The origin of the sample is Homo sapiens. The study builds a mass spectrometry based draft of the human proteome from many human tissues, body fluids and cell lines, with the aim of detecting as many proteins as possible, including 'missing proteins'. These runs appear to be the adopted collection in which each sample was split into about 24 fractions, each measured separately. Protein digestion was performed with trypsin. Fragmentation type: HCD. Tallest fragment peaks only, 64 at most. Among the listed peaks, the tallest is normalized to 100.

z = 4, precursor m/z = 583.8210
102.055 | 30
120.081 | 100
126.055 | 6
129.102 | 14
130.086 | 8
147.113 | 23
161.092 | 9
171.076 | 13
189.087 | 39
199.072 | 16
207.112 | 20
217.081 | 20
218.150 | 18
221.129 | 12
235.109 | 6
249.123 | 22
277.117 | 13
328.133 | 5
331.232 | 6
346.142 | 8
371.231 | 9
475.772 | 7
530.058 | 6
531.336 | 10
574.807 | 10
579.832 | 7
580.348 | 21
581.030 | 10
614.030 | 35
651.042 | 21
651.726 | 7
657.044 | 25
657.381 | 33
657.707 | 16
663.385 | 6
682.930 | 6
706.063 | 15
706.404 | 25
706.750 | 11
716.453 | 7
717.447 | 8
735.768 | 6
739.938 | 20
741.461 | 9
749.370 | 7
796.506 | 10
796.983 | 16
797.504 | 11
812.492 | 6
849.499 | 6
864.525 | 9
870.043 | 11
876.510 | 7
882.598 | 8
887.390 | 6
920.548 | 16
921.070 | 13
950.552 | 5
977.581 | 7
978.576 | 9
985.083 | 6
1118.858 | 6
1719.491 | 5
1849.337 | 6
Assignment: ESFETFINKRPNKPAELIAK
Conf.: very high, 99%
Formula: C106H170N28O31
Theoretical neutral mass: 2331.2587 Da
Explained intensity: 66%
Protein match: Cullin-4A (CUL4A, Q13619)
Protein positions: 392-411
Precursor neutral mass: 2331.255 Da
Residues whose order the peaks leave open: E1-S2, K9-K13, P14-L17
Fragment assignments:
147.113  y1
218.150  y2
331.232  y3
741.461  y7
371.231  y7²⁺
682.930  y12²⁺
739.938  y13²⁺
531.336  y14³⁺
580.348  y15³⁺
920.548  y16²⁺
614.030  y16³⁺
985.083  y17²⁺
657.044  y17³⁺
706.063  y18³⁺
217.081  b2
129.102  y1-H2O
130.086  y1-NH3
199.072  b2-H2O
346.142  b3-H2O
102.055  a1
189.087  a2
207.112  internal SF-CO
221.129  internal TF-CO
235.109  internal SF
249.123  internal TF
277.117  internal FE
120.081  imm(F)
657.381  y17³⁺ M+1
706.404  y18³⁺ M+1